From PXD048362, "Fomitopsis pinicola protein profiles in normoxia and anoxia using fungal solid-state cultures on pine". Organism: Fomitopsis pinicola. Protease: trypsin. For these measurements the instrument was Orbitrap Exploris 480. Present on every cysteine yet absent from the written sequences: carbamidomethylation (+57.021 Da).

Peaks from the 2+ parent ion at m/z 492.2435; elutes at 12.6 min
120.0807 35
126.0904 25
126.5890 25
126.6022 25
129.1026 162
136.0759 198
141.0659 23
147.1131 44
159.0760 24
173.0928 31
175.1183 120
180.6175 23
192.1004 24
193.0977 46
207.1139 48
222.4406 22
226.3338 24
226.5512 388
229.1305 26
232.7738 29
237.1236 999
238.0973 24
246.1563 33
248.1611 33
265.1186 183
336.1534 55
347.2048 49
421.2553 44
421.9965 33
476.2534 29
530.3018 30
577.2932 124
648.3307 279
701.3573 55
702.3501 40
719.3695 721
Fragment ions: 136.0759 = imm Y, 173.0928 = internal AT, 175.1183 = y1, 229.1305 = y2-NH3, 237.1236 = a2, 246.1563 = y2, 265.1186 = b2, 336.1534 = b3, 347.2048 = y3, 476.2534 = y4, 577.2932 = y5, 648.3307 = y6, 701.3573 = y7-H2O, 702.3501 = y7-NH3, 719.3695 = y7
Assignment: TYAATETAR
Confidence: 99%
Modifications: none | Elemental formula: C41H66N12O16 | Bonds covered: 7 of 8 | Measured neutral mass: 982.472 Da | Order not fixed by the main ion series: T1-Y2